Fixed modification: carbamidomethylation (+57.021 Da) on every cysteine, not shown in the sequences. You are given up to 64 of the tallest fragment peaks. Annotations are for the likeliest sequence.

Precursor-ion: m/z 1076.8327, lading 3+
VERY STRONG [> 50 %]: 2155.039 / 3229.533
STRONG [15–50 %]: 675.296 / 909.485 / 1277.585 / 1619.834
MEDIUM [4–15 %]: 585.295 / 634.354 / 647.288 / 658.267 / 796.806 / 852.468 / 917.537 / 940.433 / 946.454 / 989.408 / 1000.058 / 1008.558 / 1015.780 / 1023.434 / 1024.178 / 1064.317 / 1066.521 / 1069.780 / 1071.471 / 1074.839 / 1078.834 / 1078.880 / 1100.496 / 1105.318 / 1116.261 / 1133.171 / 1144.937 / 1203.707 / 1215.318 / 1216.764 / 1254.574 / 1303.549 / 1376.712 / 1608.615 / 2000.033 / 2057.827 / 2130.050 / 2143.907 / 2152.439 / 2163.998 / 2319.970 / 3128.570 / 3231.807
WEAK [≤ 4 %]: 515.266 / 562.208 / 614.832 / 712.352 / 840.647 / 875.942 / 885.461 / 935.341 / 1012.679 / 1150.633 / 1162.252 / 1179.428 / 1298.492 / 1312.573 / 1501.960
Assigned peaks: 634.354 (y4), 852.468 (y6), 909.485 (y7), 1008.558 (y8), 614.832 (y10^2+), 1619.834 (y13), 1277.585 (y22^2+), 515.266 (b4), 675.296 (b5), 989.408 (b8), 2057.827 (b18), 2319.970 (b20), 658.267 (b5-17)
Candidate: LCQLCPGCGCSSTQPFFGYVGAFKCLK(hib) (very weak); LCQLCPGCGCSSTQPFFGYVGAFK(hib)CLK (very weak)

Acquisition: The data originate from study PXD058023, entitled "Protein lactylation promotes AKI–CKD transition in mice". The material is from Mus musculus. Sample conditions: material: kidney. The protease used was trypsin. The experiment used timsTOF Pro as its mass spectrometer. The peak lists were processed by MaxQuant, which moves fragments of known charge to their 1+ m/z.